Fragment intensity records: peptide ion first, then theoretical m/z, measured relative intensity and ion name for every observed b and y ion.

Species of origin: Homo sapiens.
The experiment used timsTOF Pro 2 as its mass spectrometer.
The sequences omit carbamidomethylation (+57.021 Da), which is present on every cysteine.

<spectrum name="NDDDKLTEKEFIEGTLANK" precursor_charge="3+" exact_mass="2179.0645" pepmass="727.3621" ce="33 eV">
<mass>332.193 460.131 588.226 603.346 625.343 668.307 689.864 701.310 732.389 740.388 802.358 845.473 918.491 924.947 931.400 992.541 1121.584</mass>
<y>472 349 403 565 759 488 604 325 472 720 395 534 999 325 325 178 178</y>
<assignment>"y3" "b4" "b5" "y6" "y11++" "b11++" "y12++" "b6" "y7" "y13++" "b7" "y8" "y16++" "b16++" "b8" "y9" "y10"</assignment>
</spectrum>

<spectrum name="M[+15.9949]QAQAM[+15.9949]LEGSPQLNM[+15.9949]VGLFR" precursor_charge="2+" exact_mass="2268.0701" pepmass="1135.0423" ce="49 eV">
<mass>546.234 738.397 806.354 852.440 935.396 992.418 1079.450 1190.635 1334.688</mass>
<y>999 428 380 485 219 466 619 485 419</y>
<assignment>"b5" "y6" "b7" "y7" "b8" "b9" "b10" "y10" "y12"</assignment>
</spectrum>

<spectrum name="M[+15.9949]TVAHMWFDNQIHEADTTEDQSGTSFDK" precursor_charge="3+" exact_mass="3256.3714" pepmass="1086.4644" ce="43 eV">
<mass>496.240 556.255 745.831 878.882 984.427 1061.962 1315.565 1377.571 1556.140</mass>
<y>847 489 684 586 999 500 662 434 597</y>
<assignment>"y4" "b5" "b12++" "b14++" "y9" "y19++" "y12" "b11" "b27++"</assignment>
</spectrum>

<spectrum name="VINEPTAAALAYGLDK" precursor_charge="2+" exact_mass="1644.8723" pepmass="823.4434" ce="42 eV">
<mass>327.203 375.224 432.245 456.245 553.298 595.309 666.346 725.383 779.430 850.467 867.457 921.504 980.541 992.541 1093.589 1190.642 1319.684 1433.727</mass>
<y>864 414 522 783 450 891 603 999 936 783 414 90 351 513 423 612 288 405</y>
<assignment>"b3" "y3" "y4" "b4" "b5" "y5" "y6" "b7" "y7" "y8" "b9" "y9" "b10" "y10" "y11" "y12" "y13" "y14"</assignment>
</spectrum>

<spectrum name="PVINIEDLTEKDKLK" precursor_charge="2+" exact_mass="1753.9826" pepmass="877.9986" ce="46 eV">
<mass>260.197 310.213 424.255 503.319 537.340 631.414 666.382 760.456 781.409 861.504 974.588 995.541 1089.615 1218.658 1331.742 1445.785 1558.869</mass>
<y>935 614 999 513 871 578 238 458 770 376 541 706 623 504 733 586 202</y>
<assignment>"y2" "b3" "b4" "y4" "b5" "y5" "b6" "y6" "b7" "y7" "y8" "b9" "y9" "y10" "y11" "y12" "y13"</assignment>
</spectrum>

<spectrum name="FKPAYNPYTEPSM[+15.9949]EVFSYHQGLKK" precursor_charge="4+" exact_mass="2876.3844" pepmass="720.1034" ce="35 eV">
<mass>276.171 409.713 437.251 491.245 573.372 607.324 710.431 721.367 741.874 785.390 818.420 833.917 873.494 898.438 948.962 981.483 1079.020 1082.531 1107.595 1211.573</mass>
<y>729 770 540 607 358 405 351 999 580 466 358 452 371 479 668 459 506 122 425 412</y>
<assignment>"b2" "b7++" "y7++" "b8++" "y5" "b5" "y6" "b6" "y12++" "y13++" "b7" "y14++" "y7" "y15++" "y16++" "b8" "y18++" "b9" "y9" "b10"</assignment>
</spectrum>

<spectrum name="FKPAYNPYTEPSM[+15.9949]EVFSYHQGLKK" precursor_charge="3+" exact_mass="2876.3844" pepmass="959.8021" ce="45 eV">
<mass>573.372 833.917 948.962 959.440 960.526 1211.573 1301.618 1302.099</mass>
<y>473 778 999 999 452 305 936 547</y>
<assignment>"y5" "y14++" "y16++" "b16++" "y8" "b10" "y22++" "b22++"</assignment>
</spectrum>

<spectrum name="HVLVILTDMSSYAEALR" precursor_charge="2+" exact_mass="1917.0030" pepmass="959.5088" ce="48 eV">
<mass>237.135 288.203 350.219 359.240 449.287 488.283 562.371 675.455 722.383 776.503 891.530 896.447 1027.488 1142.515 1243.562 1356.646 1469.730 1568.799 1681.883</mass>
<y>717 797 737 827 999 818 686 919 757 525 585 928 807 373 515 838 242 535 343</y>
<assignment>"b2" "y2" "b3" "y3" "b4" "y4" "b5" "b6" "y6" "b7" "b8" "y8" "y9" "y10" "y11" "y12" "y13" "y14" "y15"</assignment>
</spectrum>

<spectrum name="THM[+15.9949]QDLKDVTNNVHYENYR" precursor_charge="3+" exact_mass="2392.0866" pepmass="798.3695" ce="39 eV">
<mass>239.114 338.182 386.149 441.199 452.225 490.733 493.224 514.208 542.758 581.268 604.776 629.235 650.304 704.834 707.325 744.331 756.859 762.347 825.389 826.395 870.414 881.390 882.937 940.450 980.458 985.441 1077.997 1084.509 1109.995 1185.557 1208.544 1309.592 1408.660 1512.711</mass>
<y>235 344 241 505 264 500 402 379 264 339 534 344 999 281 562 396 465 763 327 597 207 637 465 471 304 230 488 402 431 218 270 161 258 287</y>
<assignment>"b2" "y2" "b3" "y6++" "y3" "y7++" "b8++" "b4" "b9++" "y4" "y9++" "b5" "b11++" "y11++" "b12++" "y5" "b13++" "y12++" "b14++" "y13++" "b7" "y6" "y14++" "y15++" "y7" "b8" "y17++" "b9" "b18++" "b10" "y9" "y10" "y11" "b13"</assignment>
</spectrum>

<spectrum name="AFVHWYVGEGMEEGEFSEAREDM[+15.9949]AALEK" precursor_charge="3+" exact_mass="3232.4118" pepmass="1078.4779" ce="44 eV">
<mass>276.155 455.240 641.319 804.383 903.451 1072.959 1078.457 1078.520 1089.515 1137.480 1165.991 1297.057 1390.097 1458.626</mass>
<y>999 349 518 174 285 48 660 597 460 439 254 370 328 264</y>
<assignment>"y2" "b4" "b5" "b6" "b7" "y19++" "b19++" "y9" "b9" "y20++" "y21++" "y23++" "y24++" "y25++"</assignment>
</spectrum>

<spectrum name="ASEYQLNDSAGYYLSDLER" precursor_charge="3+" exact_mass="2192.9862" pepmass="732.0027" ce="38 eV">
<mass>288.119 417.246 451.182 532.273 558.272 579.241 619.305 692.325 732.389 806.368 808.384 895.452 921.395 1008.427 1058.515 1079.464 1115.537 1136.485 1186.574 1273.606 1299.549 1615.760</mass>
<y>306 319 428 198 201 182 999 144 686 239 57 373 297 131 287 147 156 137 35 102 163 105</y>
<assignment>"b3" "y3" "b4" "y4" "y9++" "b5" "y5" "b6" "y6" "b7" "y14++" "y7" "b8" "b9" "y8" "b10" "y9" "b11" "y10" "y11" "b12" "y14"</assignment>
</spectrum>